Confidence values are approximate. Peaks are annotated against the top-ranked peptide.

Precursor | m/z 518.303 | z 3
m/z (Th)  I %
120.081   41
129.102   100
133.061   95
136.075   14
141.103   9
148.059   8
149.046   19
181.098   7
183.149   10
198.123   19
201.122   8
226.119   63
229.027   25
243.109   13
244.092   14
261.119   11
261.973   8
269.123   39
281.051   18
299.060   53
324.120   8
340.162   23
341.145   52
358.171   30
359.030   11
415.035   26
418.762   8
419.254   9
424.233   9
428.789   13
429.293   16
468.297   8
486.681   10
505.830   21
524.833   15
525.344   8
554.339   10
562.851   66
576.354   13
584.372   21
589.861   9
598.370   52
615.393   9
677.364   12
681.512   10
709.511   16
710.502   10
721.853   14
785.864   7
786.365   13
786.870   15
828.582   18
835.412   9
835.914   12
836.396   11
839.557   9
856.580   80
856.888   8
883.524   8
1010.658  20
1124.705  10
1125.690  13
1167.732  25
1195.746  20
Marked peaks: {"y1 +N": 133.061, "y2 +Q": 261.119, "y3 +P": 358.171, "b6": 709.511, "b7 +F": 856.580, "b7++": 428.789, "b9 +PG": 1010.658, "b9++": 505.830, "b10 +N": 1124.705, "b10++": 562.851, "b11 +A": 1195.746, "b11++": 598.370, "y2-H2O": 243.109, "y2-NH3": 244.092, "y3-H2O": 340.162, "y3-NH3": 341.145, "b7-NH3": 839.557, "b10-NH3++": 554.339, "b11-NH3++": 589.861, "a6": 681.512, "a7": 828.582, "a11": 1167.732, "PQ-CO internal": 198.123, "PQ internal": 226.119, "PGN internal": 269.123, "imm. F": 120.081}
Candidates, best first: {"KIVRVLFPGNAPQN": "almost certain, 99%"}
Modified residues: none; Calculated mass: 1551.8885 Da; Intensity explained: 57%; Backbone bonds with an ion: 7 of 13

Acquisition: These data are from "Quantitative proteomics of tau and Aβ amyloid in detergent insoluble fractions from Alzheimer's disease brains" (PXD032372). Organism of origin: Homo sapiens. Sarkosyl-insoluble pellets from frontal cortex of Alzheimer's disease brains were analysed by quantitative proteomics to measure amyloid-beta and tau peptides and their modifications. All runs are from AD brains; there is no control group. Cleavage enzyme: Lys-N. The spectra come from Orbitrap Eclipse, and fragmentation was by HCD.